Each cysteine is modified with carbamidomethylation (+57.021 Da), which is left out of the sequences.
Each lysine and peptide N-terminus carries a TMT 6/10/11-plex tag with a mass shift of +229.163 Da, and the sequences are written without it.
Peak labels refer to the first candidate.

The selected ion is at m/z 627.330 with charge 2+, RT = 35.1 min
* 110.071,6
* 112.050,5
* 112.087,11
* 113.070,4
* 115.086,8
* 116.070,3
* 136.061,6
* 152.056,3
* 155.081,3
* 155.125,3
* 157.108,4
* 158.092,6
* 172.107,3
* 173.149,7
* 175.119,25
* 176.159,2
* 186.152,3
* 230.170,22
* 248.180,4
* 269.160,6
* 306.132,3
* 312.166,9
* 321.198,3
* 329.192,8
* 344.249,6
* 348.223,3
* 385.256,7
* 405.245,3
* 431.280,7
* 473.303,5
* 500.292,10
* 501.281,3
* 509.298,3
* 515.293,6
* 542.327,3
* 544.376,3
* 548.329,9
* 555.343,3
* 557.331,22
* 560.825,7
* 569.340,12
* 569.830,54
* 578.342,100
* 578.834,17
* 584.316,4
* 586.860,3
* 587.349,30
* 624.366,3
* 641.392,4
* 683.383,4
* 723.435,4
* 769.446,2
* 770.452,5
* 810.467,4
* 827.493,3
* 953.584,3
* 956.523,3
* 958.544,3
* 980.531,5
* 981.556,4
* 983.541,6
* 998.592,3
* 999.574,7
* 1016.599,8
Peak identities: [(578.342, "prec-H3PO4++"), (175.119, "y1"), (230.170, "intact tag"), (112.087, "imm. R-NH3"), (312.166, "y3-NH3"), (329.192, "y3"), (158.092, "y1-NH3"), (515.293, "y5"), (473.303, "b2"), (981.556, "b8-H3PO4"), (683.383, "y7-H3PO4"), (584.316, "y6-H3PO4"), (157.108, "y1-H2O"), (641.392, "b4-H3PO4"), (555.343, "b3-NH3"), (544.376, "a3"), (321.198, "b4-H3PO4++"), (827.493, "b6-H3PO4")]
Peptide call: SRVS(+79.97)VSPGR
Confidence: strong, 95%
Other contenders: -
Mods: phosphorylation on S4
Chemical formula: C46[13C]4H90N16[15N]O18P
Calculated monoisotopic mass: 1252.6492 Da
Share of listed intensity explained: 41%
Bond coverage: 4 of 8
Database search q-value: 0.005
From protein: Serine/arginine repetitive matrix protein 1 (SRRM1, Q8IYB3)
Organism: Homo sapiens
Order taken from the database: S1-R2, V3-S4, V5-S6, P7-G8

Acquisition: The sample material stems from Homo sapiens. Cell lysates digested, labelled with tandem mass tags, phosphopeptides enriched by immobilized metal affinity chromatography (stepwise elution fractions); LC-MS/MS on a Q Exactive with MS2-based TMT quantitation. Peptides were generated by digestion with trypsin. Instrument: Q Exactive.